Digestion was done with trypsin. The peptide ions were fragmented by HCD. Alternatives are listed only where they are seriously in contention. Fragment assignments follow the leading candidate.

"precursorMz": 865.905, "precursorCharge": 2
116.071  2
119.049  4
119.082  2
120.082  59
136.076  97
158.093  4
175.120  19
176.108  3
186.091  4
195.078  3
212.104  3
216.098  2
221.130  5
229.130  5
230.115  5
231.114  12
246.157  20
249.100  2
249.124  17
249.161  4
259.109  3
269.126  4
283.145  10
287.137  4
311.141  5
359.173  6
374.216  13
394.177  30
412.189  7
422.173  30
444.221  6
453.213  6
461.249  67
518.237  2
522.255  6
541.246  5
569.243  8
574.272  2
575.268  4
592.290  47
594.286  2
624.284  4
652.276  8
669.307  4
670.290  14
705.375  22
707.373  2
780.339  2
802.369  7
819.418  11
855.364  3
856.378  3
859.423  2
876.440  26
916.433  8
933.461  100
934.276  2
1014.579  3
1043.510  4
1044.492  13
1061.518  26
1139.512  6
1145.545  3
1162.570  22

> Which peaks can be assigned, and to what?
ion	m/z
y1	175.120
y2	246.157
y3	374.216
y4	461.249
y5	592.290
y6	705.375
y7	819.418
y8	876.440
y9	933.461
y10	1061.518
y11	1162.570
b2	259.109
b3	422.173
b4	569.243
b5	670.290
b7	855.364
b10	1139.512
y1-17	158.093
y2-17	229.130
y4-17	444.221
y5-17	575.268
y9-17	916.433
y10-18	1043.510
y10-17	1044.492
y10-18(2+)	522.255
y11-17	1145.545
b5-18	652.276
b6-18	780.339
a2	231.114
a3	394.177
a4	541.246
int. TQ-18	212.104
int. SQ	216.098
int. FT-28	221.130
int. TQ	230.115
int. FT	249.124
int. TQG-18	269.126
int. FY-28	283.145
int. TQG	287.137
int. FY	311.141
int. NLM	359.173
int. YFT	412.189
imm F	120.082
imm Y	136.076

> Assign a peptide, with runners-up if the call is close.
(-17.03)-QFYFTQGGNLMSQAR
How sure: 0.99
Alternatives: none

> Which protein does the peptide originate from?
DCC-interacting protein 13-alpha (APPL1, Q9UKG1), residues 300 to 314.